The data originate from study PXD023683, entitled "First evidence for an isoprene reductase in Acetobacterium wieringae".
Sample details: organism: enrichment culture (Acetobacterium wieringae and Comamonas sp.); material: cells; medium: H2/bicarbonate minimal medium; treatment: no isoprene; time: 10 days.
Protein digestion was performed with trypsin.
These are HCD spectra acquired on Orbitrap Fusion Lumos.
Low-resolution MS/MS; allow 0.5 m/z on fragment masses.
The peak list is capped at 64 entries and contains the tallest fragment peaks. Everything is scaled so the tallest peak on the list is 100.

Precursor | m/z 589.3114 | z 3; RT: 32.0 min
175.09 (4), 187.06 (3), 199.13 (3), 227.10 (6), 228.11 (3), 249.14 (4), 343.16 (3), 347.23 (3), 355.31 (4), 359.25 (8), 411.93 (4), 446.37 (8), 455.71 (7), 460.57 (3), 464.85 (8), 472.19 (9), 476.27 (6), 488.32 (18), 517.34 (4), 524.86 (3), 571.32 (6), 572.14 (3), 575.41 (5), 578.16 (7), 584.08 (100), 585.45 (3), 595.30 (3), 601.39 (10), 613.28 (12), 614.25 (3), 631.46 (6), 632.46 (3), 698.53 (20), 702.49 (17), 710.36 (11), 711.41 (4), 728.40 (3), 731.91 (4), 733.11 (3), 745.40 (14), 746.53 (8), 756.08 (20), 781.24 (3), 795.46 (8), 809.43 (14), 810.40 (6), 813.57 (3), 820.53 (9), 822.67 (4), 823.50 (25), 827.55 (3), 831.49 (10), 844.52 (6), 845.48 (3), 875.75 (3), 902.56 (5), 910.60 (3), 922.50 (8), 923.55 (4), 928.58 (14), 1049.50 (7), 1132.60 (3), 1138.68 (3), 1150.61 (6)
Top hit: AEHGSIDVLVNNAGITR (99%)
Chemical formula: C74H124N24O26
Precursor mass error: +0.3 ppm
Explained intensity: 23%
Cleavages seen: 9 of 16
Residues whose order the peaks leave open: A1-I6, G14-T16
Interpreted peaks: y7 (745.40) | b8 (809.43) | y6-H2O (613.28) | b7 (710.36) | y4 (446.37) | b9 (922.50) | y7 13C (746.53) | b8 13C (810.40) | y6 (631.46) | y8 (844.52) | y1 (175.09) | b7 13C (711.41) | b9 13C (923.55) | y5 (517.34) | y8 13C (845.48) | b6 (595.30) | y6 13C (632.46) | y7-NH3 (728.40) | y6-H2O 13C (614.25)